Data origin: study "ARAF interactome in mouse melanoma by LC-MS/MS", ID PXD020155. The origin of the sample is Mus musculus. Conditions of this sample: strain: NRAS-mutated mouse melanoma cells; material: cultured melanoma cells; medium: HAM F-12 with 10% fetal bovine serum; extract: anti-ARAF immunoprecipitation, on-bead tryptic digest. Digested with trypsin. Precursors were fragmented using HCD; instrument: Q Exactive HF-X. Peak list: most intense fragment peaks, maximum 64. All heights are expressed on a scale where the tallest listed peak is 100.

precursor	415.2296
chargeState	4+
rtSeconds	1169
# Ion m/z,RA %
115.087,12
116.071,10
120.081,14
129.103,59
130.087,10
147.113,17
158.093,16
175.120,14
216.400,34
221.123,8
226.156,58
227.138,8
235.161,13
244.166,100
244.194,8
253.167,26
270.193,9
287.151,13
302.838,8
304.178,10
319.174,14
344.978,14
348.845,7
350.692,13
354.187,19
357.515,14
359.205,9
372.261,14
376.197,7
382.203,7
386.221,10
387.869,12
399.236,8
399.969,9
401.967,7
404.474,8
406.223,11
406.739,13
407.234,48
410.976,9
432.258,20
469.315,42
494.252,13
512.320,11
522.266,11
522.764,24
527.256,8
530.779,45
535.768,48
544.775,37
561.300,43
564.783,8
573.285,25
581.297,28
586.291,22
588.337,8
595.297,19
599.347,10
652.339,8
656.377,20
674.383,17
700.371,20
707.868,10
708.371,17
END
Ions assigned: y1 at 147.11 | y2 at 244.17 | y3 at 372.26 | y4 at 469.32 | y4(2+) at 235.16 | b2 at 304.18 | b3(2+) at 221.12 | b8(2+) at 494.25 | b9(2+) at 544.78 | b10(2+) at 595.30 | b12(2+) at 707.87 | y1-H2O at 129.10 | y1-NH3 at 130.09 | y2-H2O at 226.16 | y2-NH3 at 227.14 | b2-NH3 at 287.15 | b9-H2O(2+) at 535.77 | b10-H2O(2+) at 586.29 | p-NH3(4+) at 410.98 | Imm-F at 120.08 | b12(2+) 13C at 708.37
Putative peptide: FRHGFREGTTPKPK (99%)
Modified residues: none | Precursor mass error: +2.7 ppm | Intensity explained: 45% | Bond coverage: 8 of 13 | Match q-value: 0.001 | Protein: Large ribosomal subunit protein eL37 (Rpl37, Q9D823) | Species: Mus musculus | Order taken from the database: F1-R2, G4-G8